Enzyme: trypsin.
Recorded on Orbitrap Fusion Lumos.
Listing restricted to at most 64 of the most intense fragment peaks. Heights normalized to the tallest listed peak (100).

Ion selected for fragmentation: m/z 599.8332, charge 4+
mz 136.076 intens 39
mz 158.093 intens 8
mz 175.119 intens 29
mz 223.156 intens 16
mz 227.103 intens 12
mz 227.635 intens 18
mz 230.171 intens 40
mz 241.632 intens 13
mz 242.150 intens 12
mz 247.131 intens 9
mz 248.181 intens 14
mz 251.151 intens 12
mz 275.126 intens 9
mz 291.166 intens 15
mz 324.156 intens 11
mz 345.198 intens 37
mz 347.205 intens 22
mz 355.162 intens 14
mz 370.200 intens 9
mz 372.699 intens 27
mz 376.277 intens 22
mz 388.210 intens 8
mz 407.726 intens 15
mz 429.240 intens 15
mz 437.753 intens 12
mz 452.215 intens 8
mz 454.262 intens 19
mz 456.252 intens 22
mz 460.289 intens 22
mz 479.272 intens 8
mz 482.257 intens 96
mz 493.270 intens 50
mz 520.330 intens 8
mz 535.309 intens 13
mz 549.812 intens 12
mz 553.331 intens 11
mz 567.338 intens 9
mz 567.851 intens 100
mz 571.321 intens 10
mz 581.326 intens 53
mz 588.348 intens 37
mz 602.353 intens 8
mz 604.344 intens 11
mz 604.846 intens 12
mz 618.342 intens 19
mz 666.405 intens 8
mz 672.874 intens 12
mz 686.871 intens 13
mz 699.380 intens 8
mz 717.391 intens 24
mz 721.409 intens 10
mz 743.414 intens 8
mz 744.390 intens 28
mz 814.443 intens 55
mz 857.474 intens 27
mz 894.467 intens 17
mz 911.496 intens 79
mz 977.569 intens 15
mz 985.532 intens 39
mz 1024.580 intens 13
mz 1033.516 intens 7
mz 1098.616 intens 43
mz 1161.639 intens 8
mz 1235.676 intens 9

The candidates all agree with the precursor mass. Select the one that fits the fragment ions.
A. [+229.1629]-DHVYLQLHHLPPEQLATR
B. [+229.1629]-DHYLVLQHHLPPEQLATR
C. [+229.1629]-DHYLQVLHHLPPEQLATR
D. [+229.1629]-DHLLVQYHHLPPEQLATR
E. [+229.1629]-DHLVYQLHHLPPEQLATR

The answer is A, [+229.1629]-DHVYLQLHHLPPEQLATR. b and y ions matched to peaks: 28 for A, 23 for B, 23 for C, 21 for D and 25 for E.

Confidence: high
Interpreted peaks:
immonium Y 136.076
y1-NH3 158.093
y1 175.119
internal LH-CO 223.156
internal PE 227.103
intact tag 230.171
b2²⁺ 241.632
internal LQ 242.150
internal HH-CO 247.131
internal LH 251.151
internal HH 275.126
b3²⁺ 291.166
internal PPE 324.156
b1 345.198
y3 347.205
internal PEQ 355.162
b4²⁺ 372.699
internal LHH 388.210
y7²⁺ 407.726
b5²⁺ 429.240
internal PPEQ 452.215
a2 454.262
y8²⁺ 456.252
y4 460.289
b2 482.257
b6²⁺ 493.270
b7²⁺ 549.812
a3 553.331
y5-NH3 571.321
b3 581.326
y5 588.348
b8²⁺ 618.342
b9²⁺ 686.871
y6-H2O 699.380
y6 717.391
b10²⁺ 743.414
b4 744.390
y7 814.443
b5 857.474
y8-NH3 894.467
y8 911.496
b6 985.532
y9 1024.580
b7 1098.616
y10 1161.639
b8 1235.676